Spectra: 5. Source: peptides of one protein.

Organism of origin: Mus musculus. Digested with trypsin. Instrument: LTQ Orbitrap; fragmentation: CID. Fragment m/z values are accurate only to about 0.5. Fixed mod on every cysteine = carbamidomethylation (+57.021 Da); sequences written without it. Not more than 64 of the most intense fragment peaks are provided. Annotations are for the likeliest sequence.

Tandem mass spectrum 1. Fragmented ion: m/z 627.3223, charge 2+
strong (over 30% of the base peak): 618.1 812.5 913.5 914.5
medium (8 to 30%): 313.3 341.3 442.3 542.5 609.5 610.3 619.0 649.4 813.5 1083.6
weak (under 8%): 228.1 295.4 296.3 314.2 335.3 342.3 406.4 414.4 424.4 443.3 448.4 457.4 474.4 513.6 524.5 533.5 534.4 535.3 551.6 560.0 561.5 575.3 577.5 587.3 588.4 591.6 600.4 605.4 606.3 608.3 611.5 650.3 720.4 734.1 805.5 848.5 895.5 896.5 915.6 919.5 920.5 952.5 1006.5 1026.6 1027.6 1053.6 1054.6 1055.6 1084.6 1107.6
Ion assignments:
335.3,y3
406.4,y4
534.4,y5
649.4,y6
812.5,y7
913.5,y8
457.4,y8^2
1026.6,y9
1083.6,y10
542.5,y10^2
228.1,b3
341.3,b4
442.3,b5
605.4,b6
720.4,b7
848.5,b8
919.5,b9
1006.5,b10
1107.6,b11
895.5,y8-H2O
424.4,b5-H2O
587.3,b6-H2O
313.3,a4
414.4,a5
618.1,prec-H2O^2
443.3,b5 iso1
535.3,y5 iso1
606.3,b6 iso1
650.3,y6 iso1
813.5,y7 iso1
914.5,y8 iso1
920.5,b9 iso1
1027.6,y9 iso1
1084.6,y10 iso1
Best match: GLGITYDQASTK [99%]

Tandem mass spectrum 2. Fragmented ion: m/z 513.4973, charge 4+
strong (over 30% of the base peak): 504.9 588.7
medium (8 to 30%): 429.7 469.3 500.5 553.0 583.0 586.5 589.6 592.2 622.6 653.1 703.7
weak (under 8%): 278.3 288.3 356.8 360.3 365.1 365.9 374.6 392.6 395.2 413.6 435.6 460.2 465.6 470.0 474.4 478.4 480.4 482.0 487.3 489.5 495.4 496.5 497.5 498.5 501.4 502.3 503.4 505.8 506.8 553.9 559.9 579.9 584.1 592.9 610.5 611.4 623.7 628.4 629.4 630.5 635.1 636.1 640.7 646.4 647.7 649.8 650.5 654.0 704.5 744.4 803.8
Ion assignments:
278.3,y2
553.0,y10^2
653.1,y12^2
703.7,y13^2
469.3,y13^3
622.6,y18^3
646.4,b6
592.2,b17^3
588.7,y11^2 or y17^3
Best match: WTSASLTEAAAHPHSPEMK [99%]

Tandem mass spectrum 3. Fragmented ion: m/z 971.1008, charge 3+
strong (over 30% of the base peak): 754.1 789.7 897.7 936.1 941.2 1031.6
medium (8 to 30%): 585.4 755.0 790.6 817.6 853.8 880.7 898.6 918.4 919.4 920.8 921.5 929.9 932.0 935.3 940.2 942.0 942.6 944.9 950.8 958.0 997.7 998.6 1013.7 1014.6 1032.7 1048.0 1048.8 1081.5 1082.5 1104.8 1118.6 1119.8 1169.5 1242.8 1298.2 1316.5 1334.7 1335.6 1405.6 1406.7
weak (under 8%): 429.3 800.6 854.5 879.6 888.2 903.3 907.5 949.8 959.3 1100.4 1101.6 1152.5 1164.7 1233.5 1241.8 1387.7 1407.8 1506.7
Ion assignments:
585.4,y6
879.6,y8
1081.5,y10
1152.5,y11
1506.7,y14
754.1,y14^2
789.7,y15^2
853.8,y16^2
897.7,y17^2
941.2,y18^2
997.7,y19^2
1048.0,y20^2
1104.8,y21^2
817.6,b7
918.4,b8
1031.6,b9
1118.6,b10
1334.7,b12
1405.6,b13
880.7,b16^2
932.0,y18-H2O^2
1101.6,b10-NH3
1387.7,b13-H2O
1032.7,b9 iso1
1119.8,b10 iso1
1335.6,b12 iso1
1406.7,b13 iso1
Best match: FEVAQELTLSSEAPQEADSFM[+15.9949]GVESGH [99%]

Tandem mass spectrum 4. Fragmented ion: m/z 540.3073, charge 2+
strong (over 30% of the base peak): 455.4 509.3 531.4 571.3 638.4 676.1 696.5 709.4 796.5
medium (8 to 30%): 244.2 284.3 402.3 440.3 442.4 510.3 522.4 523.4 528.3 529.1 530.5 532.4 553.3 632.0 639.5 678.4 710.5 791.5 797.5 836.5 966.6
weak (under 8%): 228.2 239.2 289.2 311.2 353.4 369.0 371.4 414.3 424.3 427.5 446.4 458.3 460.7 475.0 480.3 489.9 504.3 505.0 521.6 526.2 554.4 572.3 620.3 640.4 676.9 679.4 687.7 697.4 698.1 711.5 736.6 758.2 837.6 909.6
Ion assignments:
244.2,y2
509.3,y5
638.4,y6
709.4,y7
796.5,y8
909.6,y9
455.4,y9^2
966.6,y10
284.3,b3
371.4,b4
442.4,b5
571.3,b6
836.5,b9
620.3,y6-H2O
353.4,b4-H2O
424.3,b5-H2O
553.3,b6-H2O
414.3,a5
531.4,prec-H2O^2
510.3,y5 iso1
554.4,b6-H2O iso1
572.3,b6 iso1
639.5,y6 iso1
710.5,y7 iso1
797.5,y8 iso1
837.6,b9 iso1
Best match: IGLSAEPPAPK [99%]

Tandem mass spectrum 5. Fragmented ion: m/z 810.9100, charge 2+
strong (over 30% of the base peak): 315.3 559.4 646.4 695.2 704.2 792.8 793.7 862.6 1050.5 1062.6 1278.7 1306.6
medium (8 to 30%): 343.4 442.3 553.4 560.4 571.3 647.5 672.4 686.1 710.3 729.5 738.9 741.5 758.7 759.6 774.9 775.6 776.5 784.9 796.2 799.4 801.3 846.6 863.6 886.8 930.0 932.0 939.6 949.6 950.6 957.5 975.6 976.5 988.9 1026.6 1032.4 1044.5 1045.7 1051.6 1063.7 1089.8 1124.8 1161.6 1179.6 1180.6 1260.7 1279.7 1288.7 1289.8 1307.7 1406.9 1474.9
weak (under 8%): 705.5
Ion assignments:
559.4,y5
646.4,y6
775.6,y7
862.6,y8
949.6,y9
1050.5,y10
1179.6,y11
1278.7,y12
1406.9,y13
704.2,y13^2
343.4,b3
442.3,b4
571.3,b5
672.4,b6
846.6,b8
975.6,b9
1062.6,b10
1306.6,b12
1474.9,b14
1161.6,y11-H2O
1260.7,y12-H2O
553.4,b5-H2O
741.5,b7-H2O
957.5,b9-H2O
1288.7,b12-H2O
1289.8,b12-NH3
315.3,y3 or a3
560.4,y5 iso1
647.5,y6 iso1
863.6,y8 iso1
950.6,y9 iso1
976.5,b9 iso1
1051.6,y10 iso1
1063.7,b10 iso1
1180.6,y11 iso1
1279.7,y12 iso1
1307.7,b12 iso1
Best match: TIQVETSSESPFPAK [99%]

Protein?
Microtubule-associated protein 2 (Map2, P20357).